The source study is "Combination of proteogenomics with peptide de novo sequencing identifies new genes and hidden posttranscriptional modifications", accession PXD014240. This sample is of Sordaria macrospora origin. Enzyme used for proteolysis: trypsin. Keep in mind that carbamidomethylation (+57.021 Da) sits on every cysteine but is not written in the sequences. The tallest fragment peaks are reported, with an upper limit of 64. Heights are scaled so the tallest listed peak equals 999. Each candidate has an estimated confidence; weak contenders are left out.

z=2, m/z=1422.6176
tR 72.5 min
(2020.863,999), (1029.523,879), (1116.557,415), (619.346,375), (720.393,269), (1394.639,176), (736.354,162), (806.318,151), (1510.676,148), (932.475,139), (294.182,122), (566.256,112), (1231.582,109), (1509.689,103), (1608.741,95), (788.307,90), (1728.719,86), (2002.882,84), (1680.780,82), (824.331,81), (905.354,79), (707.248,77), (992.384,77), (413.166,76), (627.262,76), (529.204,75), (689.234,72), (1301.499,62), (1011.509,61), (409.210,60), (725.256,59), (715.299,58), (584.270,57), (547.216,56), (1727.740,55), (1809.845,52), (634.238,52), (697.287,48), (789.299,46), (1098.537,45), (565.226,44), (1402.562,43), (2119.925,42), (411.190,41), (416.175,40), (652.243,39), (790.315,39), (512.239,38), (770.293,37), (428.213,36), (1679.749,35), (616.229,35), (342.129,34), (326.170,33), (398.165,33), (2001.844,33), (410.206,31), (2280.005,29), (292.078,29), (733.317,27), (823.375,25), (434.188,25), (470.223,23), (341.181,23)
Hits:
#1 ATSSSMCVPDEAVDYDSPPDTPLDFK [99%]
Modifications: only the fixed ones
Formula: C121H182N28O47S2
Matched intensity: 56%
Bonds covered: 15 of 25
Source protein: Extracellular serine-rich protein (SMACR_08770, A0A8S8ZLK9)
Location: 325-350
Species: Sordaria macrospora
Stretches of unproven order: A1-S5, P9-A12, P19-D20, P22-L23, F25-K26
Ion assignments: 294.182 (y(2)+), 409.210 (y(3)+), 619.346 (y(5)+), 720.393 (y(6)+), 932.475 (y(8)+), 1029.523 (y(9)+), 1116.557 (y(10)+), 1231.582 (y(11)+), 1394.639 (y(12)+), 1509.689 (y(13)+), 1608.741 (y(14)+), 2280.005 (y(20)+), 434.188 (b(5)+), 565.226 (b(6)+), 725.256 (b(7)+), 824.331 (b(8)+), 1011.509 (y(9)-H2O+), 1098.537 (y(10)-H2O+), 2002.882 (y(18)-H2O+), 416.175 (b(5)-H2O+), 547.216 (b(6)-H2O+), 707.248 (b(7)-H2O+), 806.318 (b(8)-H2O+), 292.078 (int. MC), 326.170 (int. PLD), 342.129 (int. PDE), 411.190 (int. PPDT), 413.166 (int. PDEA), 627.262 (int. PDEAVD)